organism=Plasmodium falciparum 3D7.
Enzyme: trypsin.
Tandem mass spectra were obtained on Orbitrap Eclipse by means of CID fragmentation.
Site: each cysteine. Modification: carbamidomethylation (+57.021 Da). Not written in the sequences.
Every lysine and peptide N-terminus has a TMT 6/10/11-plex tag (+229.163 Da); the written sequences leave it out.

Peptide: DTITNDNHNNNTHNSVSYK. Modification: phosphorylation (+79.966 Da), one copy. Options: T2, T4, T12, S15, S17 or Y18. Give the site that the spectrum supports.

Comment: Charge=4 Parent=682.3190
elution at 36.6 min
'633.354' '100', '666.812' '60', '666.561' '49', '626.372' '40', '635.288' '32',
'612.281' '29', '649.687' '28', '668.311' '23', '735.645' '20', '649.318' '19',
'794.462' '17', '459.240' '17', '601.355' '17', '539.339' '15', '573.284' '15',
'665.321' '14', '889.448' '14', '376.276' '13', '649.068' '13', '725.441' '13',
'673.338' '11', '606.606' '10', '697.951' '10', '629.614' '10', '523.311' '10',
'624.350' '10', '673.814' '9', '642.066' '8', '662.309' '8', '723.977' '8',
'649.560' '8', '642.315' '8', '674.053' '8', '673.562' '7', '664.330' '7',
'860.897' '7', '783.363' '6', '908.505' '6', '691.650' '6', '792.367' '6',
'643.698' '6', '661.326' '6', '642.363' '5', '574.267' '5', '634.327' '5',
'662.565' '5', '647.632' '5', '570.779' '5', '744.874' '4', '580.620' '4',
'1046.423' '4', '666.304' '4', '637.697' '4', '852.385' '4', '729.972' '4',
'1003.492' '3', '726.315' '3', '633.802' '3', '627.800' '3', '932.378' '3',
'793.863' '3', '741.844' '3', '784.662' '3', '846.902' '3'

The modification must be on S15, not on S17, to fit y3 at 626.372 and y4 at 725.441. Ion evidence (b14^3+ at 612.281, b12^2+ at 792.367 and b13^2+ at 860.897) fits S15, not T12. Fits S15, not Y18: y2 at 539.339, y3 at 626.372 and y4 at 725.441. Position of the modification: S15. Written out: DTITNDNHNNNTHNS(+79.97)VSYK.

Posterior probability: 99%
Assigned peaks:
376.28 → y1
539.34 → y2
570.78 → b8^2+
574.27 → b13^3+
612.28 → b14^3+
626.37 → y3
627.80 → b9^2+
642.36 → b4-18
725.44 → y4
741.84 → b11^2+
744.87 → y11-98^2+
783.36 → b12-18^2+
792.37 → b12^2+
793.86 → y11^2+
794.46 → y5-98
852.39 → b13-17^2+
860.90 → b13^2+
889.45 → b6
908.51 → y6-98
1003.49 → b7